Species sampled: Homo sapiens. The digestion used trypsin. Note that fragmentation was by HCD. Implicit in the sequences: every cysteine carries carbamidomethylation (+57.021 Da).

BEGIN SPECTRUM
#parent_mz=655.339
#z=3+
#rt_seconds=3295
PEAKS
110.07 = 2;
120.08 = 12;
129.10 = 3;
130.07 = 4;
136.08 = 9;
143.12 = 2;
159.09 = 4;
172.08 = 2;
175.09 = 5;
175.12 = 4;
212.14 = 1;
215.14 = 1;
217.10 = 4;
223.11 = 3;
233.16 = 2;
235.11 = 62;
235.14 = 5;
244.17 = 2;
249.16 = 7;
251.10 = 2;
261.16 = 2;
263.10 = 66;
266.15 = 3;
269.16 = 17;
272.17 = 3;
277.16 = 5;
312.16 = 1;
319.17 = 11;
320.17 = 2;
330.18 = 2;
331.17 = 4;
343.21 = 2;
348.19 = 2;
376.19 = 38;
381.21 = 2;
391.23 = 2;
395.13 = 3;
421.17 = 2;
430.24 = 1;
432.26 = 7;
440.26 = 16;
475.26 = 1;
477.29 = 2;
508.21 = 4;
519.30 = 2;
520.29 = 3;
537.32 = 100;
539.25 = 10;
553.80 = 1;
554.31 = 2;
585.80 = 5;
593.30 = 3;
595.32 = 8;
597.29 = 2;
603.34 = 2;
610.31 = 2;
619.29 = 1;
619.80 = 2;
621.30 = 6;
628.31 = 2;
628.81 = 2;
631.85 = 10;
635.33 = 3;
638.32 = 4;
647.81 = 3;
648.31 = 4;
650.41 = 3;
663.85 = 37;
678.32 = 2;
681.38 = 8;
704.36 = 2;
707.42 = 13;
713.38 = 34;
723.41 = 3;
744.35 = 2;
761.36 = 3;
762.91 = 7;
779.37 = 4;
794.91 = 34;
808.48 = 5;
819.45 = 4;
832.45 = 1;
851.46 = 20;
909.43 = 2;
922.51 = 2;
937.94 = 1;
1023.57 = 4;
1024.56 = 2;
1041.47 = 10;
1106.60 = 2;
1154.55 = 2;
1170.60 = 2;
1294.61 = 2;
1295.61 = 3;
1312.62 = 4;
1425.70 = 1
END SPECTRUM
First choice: DFLYVGVM[+15.9949]TAQKYLGSR
Conf.: 0.99
Calculated monoisotopic mass: 1962.9873 Da
Share of listed intensity explained: 55%
Protein's organism: Homo sapiens
Residues whose order the peaks leave open: D1-F2, A10-Q11, G15-S16
Peak annotations: 120.08 (Imm-F) | 136.08 (Imm-Y) | 175.12 (y1) | 233.16 (internal FL-28) | 235.11 (a2) | 249.16 (internal LY-28) | 261.16 (internal FL) | 263.10 (b2) | 277.16 (internal LY) | 319.17 (y3) | 348.19 (a3) | 376.19 (b3) | 432.26 (y4) | 539.25 (b4) | 553.80 (y10-64(2+)) | 585.80 (y10(2+)) | 595.32 (y5) | 603.34 (y11-64(2+)) | 631.85 (y12-64(2+)) | 635.33 (y11(2+)) | 638.32 (b5) | 663.85 (y12(2+)) | 681.38 (y13-64(2+)) | 713.38 (y13(2+)) | 723.41 (y6) | 762.91 (y14-64(2+)) | 794.91 (y14(2+)) | 922.51 (y8) | 1023.57 (y9) | 1106.60 (y10-64) | 1170.60 (y10)